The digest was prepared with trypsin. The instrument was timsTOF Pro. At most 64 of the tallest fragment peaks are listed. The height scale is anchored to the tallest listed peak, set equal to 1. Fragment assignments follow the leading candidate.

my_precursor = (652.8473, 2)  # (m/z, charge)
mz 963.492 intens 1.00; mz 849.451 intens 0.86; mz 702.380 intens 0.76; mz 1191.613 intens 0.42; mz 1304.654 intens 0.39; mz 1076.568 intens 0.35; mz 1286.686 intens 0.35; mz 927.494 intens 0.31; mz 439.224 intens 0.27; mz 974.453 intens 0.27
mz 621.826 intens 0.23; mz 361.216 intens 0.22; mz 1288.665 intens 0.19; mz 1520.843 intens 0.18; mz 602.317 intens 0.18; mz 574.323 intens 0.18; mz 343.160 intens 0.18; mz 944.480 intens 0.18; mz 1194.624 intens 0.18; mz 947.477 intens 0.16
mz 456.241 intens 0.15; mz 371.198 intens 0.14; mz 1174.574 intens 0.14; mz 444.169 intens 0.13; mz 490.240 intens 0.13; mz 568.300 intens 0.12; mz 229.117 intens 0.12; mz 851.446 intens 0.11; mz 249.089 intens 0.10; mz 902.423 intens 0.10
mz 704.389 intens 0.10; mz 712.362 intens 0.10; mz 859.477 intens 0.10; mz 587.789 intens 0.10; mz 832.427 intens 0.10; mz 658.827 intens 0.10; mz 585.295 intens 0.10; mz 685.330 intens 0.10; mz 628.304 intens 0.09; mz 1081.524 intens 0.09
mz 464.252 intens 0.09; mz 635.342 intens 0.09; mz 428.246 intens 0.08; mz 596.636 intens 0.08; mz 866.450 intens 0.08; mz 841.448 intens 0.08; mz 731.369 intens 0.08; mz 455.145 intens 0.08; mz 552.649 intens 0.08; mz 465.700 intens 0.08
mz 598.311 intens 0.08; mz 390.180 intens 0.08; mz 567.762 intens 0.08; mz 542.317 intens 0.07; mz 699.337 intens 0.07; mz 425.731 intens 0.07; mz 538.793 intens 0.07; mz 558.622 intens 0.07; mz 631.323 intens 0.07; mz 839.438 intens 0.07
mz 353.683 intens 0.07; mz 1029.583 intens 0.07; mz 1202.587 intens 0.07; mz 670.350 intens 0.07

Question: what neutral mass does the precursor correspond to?
Take the m/z, subtract 1.00728, multiply what remains by 2, and you get 1303.680 Da.

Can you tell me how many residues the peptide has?
11 residues.

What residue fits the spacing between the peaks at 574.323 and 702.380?
Gap of 128.057 observed, consistent with residue mass 128.059 for glutamine (Q).

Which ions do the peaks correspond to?
y(3) +SVR 361.216
y(5) +NV 574.323
y(6) +Q 702.380
y(7) +F 849.451
y(8) +N 963.492
y(9) +L 1076.568
y(9)++ 538.793
y(10) +D 1191.613
b(2) +ID 229.117
b(4) +LN 456.241
b(6) +FQ 731.369
b(8) +NV 944.480
y(7)-NH3 832.427
y(10)-NH3 1174.574
y(10)-NH3++ 587.789
b(4)-NH3 439.224
b(5)-H2O 585.295
a(4) 428.246
internal-DLN 343.160

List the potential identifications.
1) IDLNFQNVSVR | 0.99